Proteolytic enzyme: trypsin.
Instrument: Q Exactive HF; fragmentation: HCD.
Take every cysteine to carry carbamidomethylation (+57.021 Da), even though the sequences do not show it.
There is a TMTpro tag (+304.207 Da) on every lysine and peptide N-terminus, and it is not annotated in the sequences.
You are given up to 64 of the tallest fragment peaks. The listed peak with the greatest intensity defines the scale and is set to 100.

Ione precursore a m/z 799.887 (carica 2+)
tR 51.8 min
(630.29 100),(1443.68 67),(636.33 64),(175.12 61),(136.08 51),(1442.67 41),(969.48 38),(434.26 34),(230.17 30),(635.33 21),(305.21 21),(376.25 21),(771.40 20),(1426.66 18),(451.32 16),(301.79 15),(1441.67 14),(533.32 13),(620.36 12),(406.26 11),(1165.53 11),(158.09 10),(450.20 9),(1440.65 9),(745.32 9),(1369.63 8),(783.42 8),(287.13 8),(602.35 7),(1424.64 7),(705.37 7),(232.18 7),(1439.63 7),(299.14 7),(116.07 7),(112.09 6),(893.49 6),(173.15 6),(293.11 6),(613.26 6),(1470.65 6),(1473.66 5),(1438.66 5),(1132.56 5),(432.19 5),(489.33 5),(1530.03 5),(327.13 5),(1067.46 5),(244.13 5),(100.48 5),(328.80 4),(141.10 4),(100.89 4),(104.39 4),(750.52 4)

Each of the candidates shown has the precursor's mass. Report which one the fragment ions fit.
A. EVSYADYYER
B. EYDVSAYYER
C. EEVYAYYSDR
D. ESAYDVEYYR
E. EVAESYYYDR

Pick A, EVSYADYYER. Totals of matched b and y ions: 11 for A, 7 for B, 4 for C, 6 for D and 5 for E.

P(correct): 0.99
Marked peaks:
- immonium R-NH3, 112.09
- immonium Y, 136.08
- y1-NH3, 158.09
- y1, 175.12
- y2-NH3, 287.13
- YE internal, 293.11
- YY-CO internal, 299.14
- tag ion, 305.21
- YY internal, 327.13
- a1, 406.26
- b1, 434.26
- y3-NH3, 450.20
- b2, 533.32
- b3-H2O, 602.35
- y4-NH3, 613.26
- b3, 620.36
- y4, 630.29
- y5, 745.32
- b4, 783.42
- b6, 969.48
- b7, 1132.56
- y9, 1165.53
- b9, 1424.64